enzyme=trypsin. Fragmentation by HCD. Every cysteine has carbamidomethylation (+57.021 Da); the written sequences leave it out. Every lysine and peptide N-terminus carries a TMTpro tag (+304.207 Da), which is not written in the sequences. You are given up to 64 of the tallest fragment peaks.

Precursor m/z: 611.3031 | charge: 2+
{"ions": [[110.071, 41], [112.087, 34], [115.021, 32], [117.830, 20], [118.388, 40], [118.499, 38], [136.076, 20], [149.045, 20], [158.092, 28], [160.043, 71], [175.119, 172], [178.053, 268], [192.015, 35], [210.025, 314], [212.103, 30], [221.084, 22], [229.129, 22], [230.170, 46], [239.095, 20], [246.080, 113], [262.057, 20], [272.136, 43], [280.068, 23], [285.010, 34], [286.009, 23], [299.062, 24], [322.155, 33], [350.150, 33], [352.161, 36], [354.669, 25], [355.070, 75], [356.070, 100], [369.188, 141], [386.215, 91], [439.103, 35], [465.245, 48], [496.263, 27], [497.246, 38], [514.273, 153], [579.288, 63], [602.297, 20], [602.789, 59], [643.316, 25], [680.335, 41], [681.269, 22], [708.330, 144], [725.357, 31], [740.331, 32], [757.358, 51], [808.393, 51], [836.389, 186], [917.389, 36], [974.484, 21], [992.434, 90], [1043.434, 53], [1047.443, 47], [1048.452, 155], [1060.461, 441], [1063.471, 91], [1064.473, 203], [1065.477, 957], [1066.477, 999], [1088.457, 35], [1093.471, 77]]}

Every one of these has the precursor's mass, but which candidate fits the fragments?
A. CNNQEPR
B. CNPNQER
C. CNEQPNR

Candidate C, CNEQPNR.

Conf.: near certain
Assignments: 836.389 = b4 | 175.119 = y1 | 514.273 = y4 | 708.330 = b3 | 369.188 = y3-17 | 386.215 = y3 | 579.288 = b2 | 602.789 = precursor-17^2 | 808.393 = a4 | 757.358 = y6 | 465.245 = b1 | 272.136 = y2-17 | 680.335 = a3 | 497.246 = y4-17 | 112.087 = imm(R-17) | 740.331 = y6-17 | 158.092 = y1-17 | 496.263 = y4-18 | 643.316 = y5 | 602.297 = precursor-18^2